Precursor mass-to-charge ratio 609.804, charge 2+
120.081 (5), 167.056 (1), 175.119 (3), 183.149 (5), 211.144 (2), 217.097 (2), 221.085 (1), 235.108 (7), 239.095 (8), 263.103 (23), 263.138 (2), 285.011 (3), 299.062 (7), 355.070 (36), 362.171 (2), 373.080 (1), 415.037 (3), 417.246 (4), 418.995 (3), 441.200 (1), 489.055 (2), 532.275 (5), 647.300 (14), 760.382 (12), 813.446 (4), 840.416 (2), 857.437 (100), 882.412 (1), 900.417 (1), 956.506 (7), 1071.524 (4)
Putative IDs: {"FDVPIN(deam)DIER": 0.99}
Formula: C54H83N13O19
Share of listed intensity explained: 72%
Order taken from the database: I8-E9
What each peak is: y7 at 857.44 | b2 at 263.10 | y5 at 647.30 | y6 at 760.38 | a2 at 235.11 | y8 at 956.51 | int PI-CO at 183.15 | y4 at 532.28 | F immonium at 120.08 | y3 at 417.25 | y9 at 1071.52 | y1 at 175.12 | y7-NH3 at 840.42 | b3 at 362.17 | int PI at 211.14 | int PIN(deam)D at 441.20

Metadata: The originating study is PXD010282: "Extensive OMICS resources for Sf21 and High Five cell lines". The study's record names Spodoptera frugiperda and Trichoplusia ni. Conditions of this sample: strain: High Five; material: cells; extract: tryptic peptides, high pH reversed-phase prefractionated; method: MaxQuant Andromeda peak list, HCD FTMS. Digestion protease: trypsin. The peak lists were processed by MaxQuant, which moves fragments of known charge to their 1+ m/z.